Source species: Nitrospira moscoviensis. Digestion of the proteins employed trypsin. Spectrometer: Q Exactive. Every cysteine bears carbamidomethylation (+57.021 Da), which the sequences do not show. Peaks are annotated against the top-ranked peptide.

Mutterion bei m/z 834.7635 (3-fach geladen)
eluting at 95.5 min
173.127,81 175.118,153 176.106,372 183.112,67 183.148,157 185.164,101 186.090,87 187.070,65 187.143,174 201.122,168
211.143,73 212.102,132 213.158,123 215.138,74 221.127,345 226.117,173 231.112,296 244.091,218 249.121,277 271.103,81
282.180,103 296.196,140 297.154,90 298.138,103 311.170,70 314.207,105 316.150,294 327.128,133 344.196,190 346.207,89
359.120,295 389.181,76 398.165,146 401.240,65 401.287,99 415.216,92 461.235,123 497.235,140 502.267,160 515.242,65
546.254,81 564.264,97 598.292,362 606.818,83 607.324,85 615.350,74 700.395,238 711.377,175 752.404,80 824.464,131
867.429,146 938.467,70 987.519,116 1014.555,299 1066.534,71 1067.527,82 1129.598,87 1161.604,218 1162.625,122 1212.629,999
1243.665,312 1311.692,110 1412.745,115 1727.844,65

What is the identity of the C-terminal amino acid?
Lysine, i.e. K.

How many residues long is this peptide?
The peptide is 22 residues long.

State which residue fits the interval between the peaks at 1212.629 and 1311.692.
Observed 99.063, residue mass 99.068, matched to valine (V).

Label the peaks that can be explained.
346.21 (y3 +AQK), 461.24 (y4 +D), 598.29 (y5 +H), 711.38 (y6 +I), 824.46 (y7 +L), 987.52 (y8 +Y), 1212.63 (y10 +PQ), 606.82 (y10 2+), 1311.69 (y11 +V), 1412.75 (y12 +T), 249.12 (b2 +FT), 564.26 (b5 +ISD), 231.11 (b2-H2O), 344.20 (b3-H2O), 546.25 (b5-H2O), 221.13 (a2), 298.14 (int(ISD-H2O)), 316.15 (int(ISD)), 389.18 (int(PQY)), 415.22 (int(SDIV)), 502.27 (int(PQYL)), 615.35 (int(PQYLI)), 752.40 (int(PQYLIH)), 607.32 (y10 2+ isotope)

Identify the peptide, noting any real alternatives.
- FTISDIVADQTVPQYLIHDAQK | 99%

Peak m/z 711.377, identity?
The ion at m/z 711.377 is y6, corresponding to the last 6 residues (IHDAQK), charge 1+.

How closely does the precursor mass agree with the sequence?
Error in ppm: -4.6 (calculated m/z 834.7673).

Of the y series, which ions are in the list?
y3, y4, y5, y6, y7, y8, y10, y11 and y12.

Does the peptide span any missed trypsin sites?
Missed cleavages: none.